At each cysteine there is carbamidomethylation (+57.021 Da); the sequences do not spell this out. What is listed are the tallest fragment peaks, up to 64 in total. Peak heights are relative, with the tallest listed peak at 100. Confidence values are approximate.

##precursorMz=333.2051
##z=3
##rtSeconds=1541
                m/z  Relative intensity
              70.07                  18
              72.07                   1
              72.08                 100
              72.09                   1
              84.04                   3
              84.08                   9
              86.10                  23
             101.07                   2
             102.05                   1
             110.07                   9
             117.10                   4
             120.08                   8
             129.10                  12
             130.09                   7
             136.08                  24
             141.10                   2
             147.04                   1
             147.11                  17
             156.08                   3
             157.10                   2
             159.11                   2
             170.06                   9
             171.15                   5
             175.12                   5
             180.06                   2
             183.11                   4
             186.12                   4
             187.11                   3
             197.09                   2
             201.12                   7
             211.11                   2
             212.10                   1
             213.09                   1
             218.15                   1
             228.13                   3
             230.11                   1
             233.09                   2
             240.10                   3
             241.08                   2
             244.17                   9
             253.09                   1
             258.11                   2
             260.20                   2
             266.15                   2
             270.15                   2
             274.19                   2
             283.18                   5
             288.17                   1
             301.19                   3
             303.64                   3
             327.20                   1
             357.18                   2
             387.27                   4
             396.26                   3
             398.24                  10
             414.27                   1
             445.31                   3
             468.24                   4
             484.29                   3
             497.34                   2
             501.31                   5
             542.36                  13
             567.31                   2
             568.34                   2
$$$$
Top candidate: AGEVPKVGLK, probability 95%
Modifications: none; Chemical formula: C45H80N12O13; Theoretical neutral mass: 996.5968 Da; Matched intensity: 52%; Backbone bonds with an ion: 5 of 9; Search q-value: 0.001; Protein's organism: Homo sapiens; Order not fixed by the main ion series: A1-E3, P5-V7
Assigned peaks: y1 (147.11), y2 (260.20), y3^2 (159.11), b3 (258.11), b4 (357.18), y1-18 (129.10), y1-17 (130.09), b3-18 (240.10), a2 (101.07), a3 (230.11), precursor-18^3 (327.20), internal VG (157.10), Imm-P (70.07), Imm-V (72.08), Imm-E-18 (84.04), Imm-K-17 (84.08), Imm-L/I (86.10), Imm-E (102.05)

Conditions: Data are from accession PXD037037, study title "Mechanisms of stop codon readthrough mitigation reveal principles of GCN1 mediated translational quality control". Organisms in this study: Caenorhabditis elegans and Homo sapiens. The protease here was trypsin. Fragmentation by HCD; spectra measured on Q Exactive HF.